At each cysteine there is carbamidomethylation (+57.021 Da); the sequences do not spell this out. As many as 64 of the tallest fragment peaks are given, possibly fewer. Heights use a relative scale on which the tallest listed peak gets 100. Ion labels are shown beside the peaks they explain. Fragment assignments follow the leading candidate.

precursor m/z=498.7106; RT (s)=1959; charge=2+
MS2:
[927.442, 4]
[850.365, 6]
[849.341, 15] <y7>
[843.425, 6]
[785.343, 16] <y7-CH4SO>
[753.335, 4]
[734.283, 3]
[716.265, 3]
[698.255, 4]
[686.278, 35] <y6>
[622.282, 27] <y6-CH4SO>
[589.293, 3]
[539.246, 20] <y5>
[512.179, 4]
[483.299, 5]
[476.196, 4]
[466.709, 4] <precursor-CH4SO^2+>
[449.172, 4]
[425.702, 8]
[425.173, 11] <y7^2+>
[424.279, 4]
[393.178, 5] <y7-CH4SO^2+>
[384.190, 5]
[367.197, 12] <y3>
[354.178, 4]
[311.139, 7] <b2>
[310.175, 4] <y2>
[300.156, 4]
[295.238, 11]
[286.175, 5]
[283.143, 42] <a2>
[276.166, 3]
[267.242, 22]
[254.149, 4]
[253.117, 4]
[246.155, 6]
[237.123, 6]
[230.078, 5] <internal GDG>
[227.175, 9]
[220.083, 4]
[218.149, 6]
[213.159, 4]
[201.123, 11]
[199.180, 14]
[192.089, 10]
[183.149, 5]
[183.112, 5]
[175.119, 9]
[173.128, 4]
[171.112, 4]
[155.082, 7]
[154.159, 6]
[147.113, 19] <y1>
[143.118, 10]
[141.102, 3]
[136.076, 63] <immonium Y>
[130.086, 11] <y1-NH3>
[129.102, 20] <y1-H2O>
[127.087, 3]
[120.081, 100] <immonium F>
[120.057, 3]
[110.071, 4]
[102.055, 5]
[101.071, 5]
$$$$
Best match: FYM[Oxidation]GDGYK (prob. 0.99)
Mass error: +0.8 ppm | Cleavages seen: 6 of 7

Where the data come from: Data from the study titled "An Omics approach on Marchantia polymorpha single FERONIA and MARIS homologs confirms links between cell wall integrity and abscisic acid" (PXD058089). Sample origin: Marchantia polymorpha. Conditions of this sample: run type: fraction series; material: thallus with rhizoids; pooled conditions: Tak-1, Tak-2, Mpfer-1, Mpmri-1; extract: strong cation exchange fractionation; fraction: SCX fraction 5. Proteins were proteolysed with trypsin. Which instrument and fragmentation? Q Exactive Plus and HCD.